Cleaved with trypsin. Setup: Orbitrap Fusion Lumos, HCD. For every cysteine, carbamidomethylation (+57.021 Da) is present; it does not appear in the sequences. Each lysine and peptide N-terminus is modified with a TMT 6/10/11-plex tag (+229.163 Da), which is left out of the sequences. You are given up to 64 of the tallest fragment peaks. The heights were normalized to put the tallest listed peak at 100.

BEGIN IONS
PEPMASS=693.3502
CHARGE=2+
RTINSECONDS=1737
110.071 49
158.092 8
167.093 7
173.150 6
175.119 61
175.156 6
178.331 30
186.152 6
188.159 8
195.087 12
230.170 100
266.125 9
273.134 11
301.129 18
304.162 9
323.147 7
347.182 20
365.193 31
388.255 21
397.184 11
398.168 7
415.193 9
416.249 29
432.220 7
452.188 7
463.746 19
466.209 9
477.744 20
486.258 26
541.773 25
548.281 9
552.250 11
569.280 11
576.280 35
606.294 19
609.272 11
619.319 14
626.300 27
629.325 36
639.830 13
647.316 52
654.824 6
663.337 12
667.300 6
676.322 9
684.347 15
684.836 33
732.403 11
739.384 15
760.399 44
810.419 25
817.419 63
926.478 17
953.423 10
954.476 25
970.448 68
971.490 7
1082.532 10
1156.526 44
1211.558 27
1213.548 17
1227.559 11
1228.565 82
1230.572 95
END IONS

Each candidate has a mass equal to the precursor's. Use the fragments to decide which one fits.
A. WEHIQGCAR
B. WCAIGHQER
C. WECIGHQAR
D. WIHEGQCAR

WCAIGHQER, labeled B.

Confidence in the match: very high
Explained peaks:
* 110.07 = Imm-H
* 158.09 = y1-NH3
* 167.09 = int GH-CO
* 175.12 = y1
* 195.09 = int GH
* 230.17 = whole tag
* 266.13 = int HQ
* 304.16 = y2
* 323.15 = int GHQ
* 388.26 = a1
* 415.19 = y3-NH3
* 416.25 = b1
* 432.22 = y3
* 452.19 = int GHQE
* 477.74 = b6 2+
* 541.77 = b7 2+
* 548.28 = a2
* 552.25 = y4-NH3
* 569.28 = y4
* 576.28 = b2
* 606.29 = b8 2+
* 609.27 = y5-NH3
* 619.32 = a3
* 626.30 = y5
* 647.32 = b3
* 684.35 = p-H2O 2+
* 684.84 = p-NH3 2+
* 732.40 = a4
* 739.38 = y6
* 760.40 = b4
* 810.42 = y7
* 817.42 = b5
* 953.42 = y8-NH3
* 954.48 = b6
* 970.45 = y8
* 1082.53 = b7